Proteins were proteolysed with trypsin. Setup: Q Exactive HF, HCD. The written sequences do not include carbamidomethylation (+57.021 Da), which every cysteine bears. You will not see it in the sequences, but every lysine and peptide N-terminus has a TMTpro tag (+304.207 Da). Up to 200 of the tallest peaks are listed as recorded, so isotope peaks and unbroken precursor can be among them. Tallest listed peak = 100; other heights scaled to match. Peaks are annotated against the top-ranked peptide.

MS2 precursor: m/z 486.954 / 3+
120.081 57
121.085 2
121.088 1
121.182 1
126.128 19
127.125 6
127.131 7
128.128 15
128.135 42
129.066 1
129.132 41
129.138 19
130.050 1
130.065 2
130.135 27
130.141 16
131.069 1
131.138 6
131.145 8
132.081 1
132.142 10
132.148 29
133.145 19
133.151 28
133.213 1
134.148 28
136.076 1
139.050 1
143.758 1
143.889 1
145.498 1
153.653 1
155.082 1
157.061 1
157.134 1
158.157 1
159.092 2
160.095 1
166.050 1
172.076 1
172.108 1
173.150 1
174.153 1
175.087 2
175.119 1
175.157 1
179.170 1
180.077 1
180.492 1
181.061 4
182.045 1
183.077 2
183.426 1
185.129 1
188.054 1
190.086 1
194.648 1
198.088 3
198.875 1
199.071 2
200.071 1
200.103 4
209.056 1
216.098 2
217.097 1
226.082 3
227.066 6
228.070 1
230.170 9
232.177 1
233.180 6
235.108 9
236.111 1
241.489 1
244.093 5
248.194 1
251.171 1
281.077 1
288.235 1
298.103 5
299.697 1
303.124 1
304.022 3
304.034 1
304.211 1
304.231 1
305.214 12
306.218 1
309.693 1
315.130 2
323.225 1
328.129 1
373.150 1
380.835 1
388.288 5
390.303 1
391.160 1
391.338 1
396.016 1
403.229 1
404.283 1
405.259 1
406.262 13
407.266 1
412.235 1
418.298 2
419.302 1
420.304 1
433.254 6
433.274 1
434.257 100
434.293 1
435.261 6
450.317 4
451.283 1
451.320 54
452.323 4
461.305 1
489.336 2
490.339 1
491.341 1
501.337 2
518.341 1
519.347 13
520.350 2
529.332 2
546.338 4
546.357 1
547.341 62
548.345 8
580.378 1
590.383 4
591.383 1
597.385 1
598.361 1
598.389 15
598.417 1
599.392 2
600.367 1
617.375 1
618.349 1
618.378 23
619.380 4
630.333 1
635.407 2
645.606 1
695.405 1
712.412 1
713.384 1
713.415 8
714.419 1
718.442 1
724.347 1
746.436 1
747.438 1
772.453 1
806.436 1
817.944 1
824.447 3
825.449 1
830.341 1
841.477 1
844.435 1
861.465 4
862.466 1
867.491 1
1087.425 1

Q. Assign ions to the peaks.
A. 451.32 is y1 +K | 598.39 is y2 +F | 299.70 is y2 2+ | 713.42 is y3 +D | 841.48 is y4 +Q | 434.26 is b1 +E | 547.34 is b2 +I | 618.38 is b3 +A | 746.44 is b4 +Q | 861.47 is b5 +D | 434.29 is y1-NH3 | 580.38 is y2-H2O | 695.41 is y3-H2O | 824.45 is y4-NH3 | 412.24 is y4-H2O 2+ | 529.33 is b2-H2O | 600.37 is b3-H2O | 844.44 is b5-NH3 | 406.26 is a1 | 519.35 is a2 | 590.38 is a3 | 718.44 is a4 | 157.13 is int. IA-CO | 172.11 is int. AQ-CO | 185.13 is int. IA | 200.10 is int. AQ | 216.10 is int. QD-CO | 244.09 is int. QD | 315.13 is int. AQD | 391.16 is int. QDF | 120.08 is imm(F) | 305.21 is intact tag | 126.13 is tag reporter | 127.13 is tag reporter | 127.13 is tag reporter | 128.13 is tag reporter | 128.14 is tag reporter | 129.13 is tag reporter | 129.14 is tag reporter | 130.14 is tag reporter | 130.14 is tag reporter | 131.14 is tag reporter | 131.15 is tag reporter | 132.14 is tag reporter | 132.15 is tag reporter | 133.15 is tag reporter | 133.15 is tag reporter | 134.15 is tag reporter | 121.09 is imm(F) 13C | 306.22 is intact tag 13C | 407.27 is a1 13C | 435.26 is b1 13C | 452.32 is y1 13C | 520.35 is a2 13C | 548.35 is b2 13C | 591.38 is a3 13C | 599.39 is y2 13C | 619.38 is b3 13C | 714.42 is y3 13C | 747.44 is b4 13C | 825.45 is y4-NH3 13C | 862.47 is b5 13C

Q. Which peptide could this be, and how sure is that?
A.
1. EIAQDFK [99%]

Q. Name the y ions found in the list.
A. y1, y2, y3 and y4.

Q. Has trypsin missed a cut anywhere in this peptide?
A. No site was missed.

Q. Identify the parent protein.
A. Histone H3.1 (Q6LED0), residues 74 to 80; it is shared, with other genes numbering 10.

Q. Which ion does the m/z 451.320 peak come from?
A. The ion y1 accounts for m/z 451.320: the last residue (K), charge 1+.